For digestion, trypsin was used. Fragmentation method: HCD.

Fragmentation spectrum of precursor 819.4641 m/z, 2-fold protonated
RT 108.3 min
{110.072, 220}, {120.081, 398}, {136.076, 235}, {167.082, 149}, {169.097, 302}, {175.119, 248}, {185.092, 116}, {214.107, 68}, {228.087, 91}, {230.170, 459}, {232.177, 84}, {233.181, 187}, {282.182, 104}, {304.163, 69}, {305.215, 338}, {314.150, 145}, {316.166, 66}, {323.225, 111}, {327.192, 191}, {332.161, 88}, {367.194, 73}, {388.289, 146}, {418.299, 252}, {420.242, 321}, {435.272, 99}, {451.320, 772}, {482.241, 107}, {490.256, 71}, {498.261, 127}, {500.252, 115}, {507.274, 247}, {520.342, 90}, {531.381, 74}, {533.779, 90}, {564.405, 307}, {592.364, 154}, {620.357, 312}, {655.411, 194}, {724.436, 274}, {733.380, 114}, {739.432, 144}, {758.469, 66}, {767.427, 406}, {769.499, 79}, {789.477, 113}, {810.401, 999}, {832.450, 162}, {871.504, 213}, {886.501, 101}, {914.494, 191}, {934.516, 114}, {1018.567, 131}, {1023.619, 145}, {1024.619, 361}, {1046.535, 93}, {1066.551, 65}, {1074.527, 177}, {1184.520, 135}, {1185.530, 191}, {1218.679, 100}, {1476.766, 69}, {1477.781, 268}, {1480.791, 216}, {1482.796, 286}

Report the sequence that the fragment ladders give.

With m/z 819.4641 and charge 2+, the precursor has a neutral mass of 1636.914 Da.

y ladder, starting at 19.018 for water plus a proton, read from the C-terminus:
y1 451.320: +432.302 = K(+304.21)
y2 564.405: +113.085 = L/I
y3 724.436: +160.031 = C(+57.02)
y4 871.504: +147.068 = F
y5 1018.567: +147.063 = F
y7 1218.679: +200.112 = tentatively L/I + S, or T + V, order unknown
Step from the last y ion to MH+: 419.24 = D with the terminal +304.21

b series | from N-terminus | start H+ (1.007):
b1 420.242: +419.235 = D with the terminal +304.21
b2 507.274: +87.032 = S
b3 620.357: +113.083 = L/I
b4 767.427: +147.070 = F
b5 914.494: +147.067 = F
b6 1074.527: +160.033 = C(+57.02)
Subtracting water and the last b ion from MH+: 545.38 = tentatively K(+304.21) + L/I, order unknown

We match the spectrum to (tmtpro)-DSLFFC(cam)LK(tmtpro), calculated mass 1636.914 Da. The steps do not tell L from I, so the letters chosen there are not shown by the ladders.

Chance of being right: 99%
Peak annotations: 451.32 y1 | 564.41 y2 | 724.44 y3 | 871.50 y4 | 1018.57 y5 | 1218.68 y7 | 420.24 b1 | 507.27 b2 | 620.36 b3 | 767.43 b4 | 914.49 b5 | 1074.53 b6 | 592.36 a3 | 739.43 a4 | 886.50 a5 | 1046.54 a6 | 120.08 Imm-F | 305.22 intact tag